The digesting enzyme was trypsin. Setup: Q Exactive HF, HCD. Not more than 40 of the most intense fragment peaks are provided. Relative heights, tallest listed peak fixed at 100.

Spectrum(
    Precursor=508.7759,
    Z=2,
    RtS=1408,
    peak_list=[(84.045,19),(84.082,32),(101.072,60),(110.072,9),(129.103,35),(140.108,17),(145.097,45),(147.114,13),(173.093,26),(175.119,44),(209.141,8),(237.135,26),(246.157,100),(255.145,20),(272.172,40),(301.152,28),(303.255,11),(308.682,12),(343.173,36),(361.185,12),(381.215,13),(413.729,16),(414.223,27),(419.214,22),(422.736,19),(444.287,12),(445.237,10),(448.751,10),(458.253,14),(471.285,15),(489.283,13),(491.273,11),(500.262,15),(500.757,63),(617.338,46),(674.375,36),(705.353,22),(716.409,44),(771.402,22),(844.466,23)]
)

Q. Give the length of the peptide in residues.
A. The peptide is 9 residues long.

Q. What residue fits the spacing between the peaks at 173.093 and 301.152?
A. The gap amounts to 128.059; the matching residue is glutamine (Q) at residue mass 128.059.

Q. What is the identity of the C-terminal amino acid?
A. Arginine, symbol R.

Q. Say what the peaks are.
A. 84.045 (Imm-Q-NH3) | 84.082 (Imm-K-NH3) | 101.072 (Imm-Q) | 145.097 (a2) | 173.093 (b2) | 175.119 (y1) | 246.157 (y2) | 301.152 (b3) | 343.173 (y3-H2O) | 361.185 (y3) | 413.729 (y7-H2O 2+) | 414.223 (y7-NH3 2+) | 422.736 (y7 2+) | 458.253 (y8 2+) | 489.283 (y4) | 500.262 (precursor-NH3 2+) | 617.338 (y5) | 716.409 (y6) | 771.402 (b7) | 844.466 (y7)

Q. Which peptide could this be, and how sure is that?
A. TAQVQKDAR
Certainty: 99%